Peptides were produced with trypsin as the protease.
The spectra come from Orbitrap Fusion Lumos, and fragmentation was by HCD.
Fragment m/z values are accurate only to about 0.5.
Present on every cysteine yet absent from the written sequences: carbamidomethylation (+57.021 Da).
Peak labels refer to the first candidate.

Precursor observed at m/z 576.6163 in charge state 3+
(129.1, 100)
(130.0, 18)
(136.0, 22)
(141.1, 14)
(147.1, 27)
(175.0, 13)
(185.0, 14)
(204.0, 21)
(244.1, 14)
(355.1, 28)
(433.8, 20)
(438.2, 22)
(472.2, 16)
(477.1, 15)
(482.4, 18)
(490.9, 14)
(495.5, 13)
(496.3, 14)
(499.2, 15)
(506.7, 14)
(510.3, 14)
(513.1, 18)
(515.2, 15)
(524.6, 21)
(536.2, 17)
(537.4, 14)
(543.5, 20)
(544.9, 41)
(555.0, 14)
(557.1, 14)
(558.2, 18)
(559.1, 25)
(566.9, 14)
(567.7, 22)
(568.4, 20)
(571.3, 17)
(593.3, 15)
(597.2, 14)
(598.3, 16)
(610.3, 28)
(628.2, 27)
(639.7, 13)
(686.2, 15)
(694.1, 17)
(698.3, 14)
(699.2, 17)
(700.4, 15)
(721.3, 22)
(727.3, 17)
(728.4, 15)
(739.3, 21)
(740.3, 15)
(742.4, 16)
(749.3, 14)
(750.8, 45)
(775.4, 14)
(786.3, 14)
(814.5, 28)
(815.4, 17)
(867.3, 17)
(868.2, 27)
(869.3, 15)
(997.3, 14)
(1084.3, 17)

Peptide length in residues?
It contains 15 residues.

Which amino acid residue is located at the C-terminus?
K = lysine.

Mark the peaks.
147.1: y(1)+ +K, 438.2: y(3)+ +YK, 610.3: y(5)+ +GD, 739.3: y(6)+ +E, 997.3: y(8)+ +EE, 499.2: y(8)++, 750.8: y(13)++, 727.3: b(13)++, 129.1: y(1)-H2O+, 536.2: y(4)-NH3+, 721.3: y(6)-H2O+, 593.3: y(10)++ or y(5)-NH3+, 136.0: imm Y

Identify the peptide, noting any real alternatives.
- VKDSLTSEEEGDYKK (confidence 99%)

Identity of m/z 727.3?
m/z 727.3 is due to b(13)++, that is, the first 13 residues (VKDSLTSEEEGDY), charge 2+.

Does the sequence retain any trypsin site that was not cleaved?
Missed cleavages: 2; C-terminal to K2 and K14.

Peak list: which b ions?
b13.